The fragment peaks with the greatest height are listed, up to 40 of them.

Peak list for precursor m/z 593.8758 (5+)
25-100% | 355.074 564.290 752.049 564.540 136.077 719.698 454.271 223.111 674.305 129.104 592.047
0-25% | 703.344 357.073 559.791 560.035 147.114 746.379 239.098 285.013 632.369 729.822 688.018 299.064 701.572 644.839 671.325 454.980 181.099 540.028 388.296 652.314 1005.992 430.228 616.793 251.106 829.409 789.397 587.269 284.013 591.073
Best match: (+43.01)-QSYC(+57.02)EPPSYRPMHHEDFKEDLKK with an M+1 precursor
Est. probability: 0.85
Close rivals: another sequence or form (0.15)
PTMs: carbamylation on the N-terminus and carbamidomethylation on C4; Molecular formula: C129H190N36O41S2; Calculated mass: 2963.3331 Da; Intensity explained: 36%
Fragment assignments:
y1	147.11
y3	388.30
y5	632.37
y7^2	454.27
y10^2	644.84
y10^3	430.23
y17^3	719.70
y18^3	752.05
y1-18	129.10
Imm-Y	136.08

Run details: Species of origin: Homo sapiens. Fragmentation mode: HCD.